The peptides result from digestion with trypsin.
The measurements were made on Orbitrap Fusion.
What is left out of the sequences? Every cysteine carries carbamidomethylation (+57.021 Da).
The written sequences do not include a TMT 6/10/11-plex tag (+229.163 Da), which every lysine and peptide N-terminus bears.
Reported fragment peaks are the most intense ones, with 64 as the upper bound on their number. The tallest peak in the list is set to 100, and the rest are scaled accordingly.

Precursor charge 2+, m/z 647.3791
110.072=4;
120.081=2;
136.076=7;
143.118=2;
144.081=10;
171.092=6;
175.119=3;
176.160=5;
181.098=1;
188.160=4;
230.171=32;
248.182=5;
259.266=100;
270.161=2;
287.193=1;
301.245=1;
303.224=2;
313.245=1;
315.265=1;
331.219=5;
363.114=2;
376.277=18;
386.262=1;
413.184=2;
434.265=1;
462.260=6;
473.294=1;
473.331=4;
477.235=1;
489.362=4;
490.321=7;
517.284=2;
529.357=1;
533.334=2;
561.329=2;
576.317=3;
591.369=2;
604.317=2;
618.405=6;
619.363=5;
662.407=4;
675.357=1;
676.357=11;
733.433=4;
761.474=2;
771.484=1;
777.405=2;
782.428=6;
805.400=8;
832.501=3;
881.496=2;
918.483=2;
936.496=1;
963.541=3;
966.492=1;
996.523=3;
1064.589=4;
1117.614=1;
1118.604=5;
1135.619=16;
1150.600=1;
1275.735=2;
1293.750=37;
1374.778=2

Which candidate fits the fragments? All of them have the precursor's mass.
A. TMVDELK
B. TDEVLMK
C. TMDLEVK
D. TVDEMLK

Result: A, TMVDELK. Matched b and y ions per candidate: 12 for A, 4 for B, 6 for C and 6 for D.

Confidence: secure, 99%
Peak annotations: 376.277 [y1 +K]; 489.362 [y2 +L]; 618.405 [y3 +E]; 733.433 [y4 +D]; 832.501 [y5 +V]; 963.541 [y6 +M]; 331.219 [b1 +T]; 462.260 [b2 +M]; 561.329 [b3 +V]; 676.357 [b4 +D]; 805.400 [b5 +E]; 918.483 [b6 +L]; 303.224 [a1]; 434.265 [a2]; 533.334 [a3]; 777.405 [a5]; 1293.750 [parent]; 230.171 [intact tag]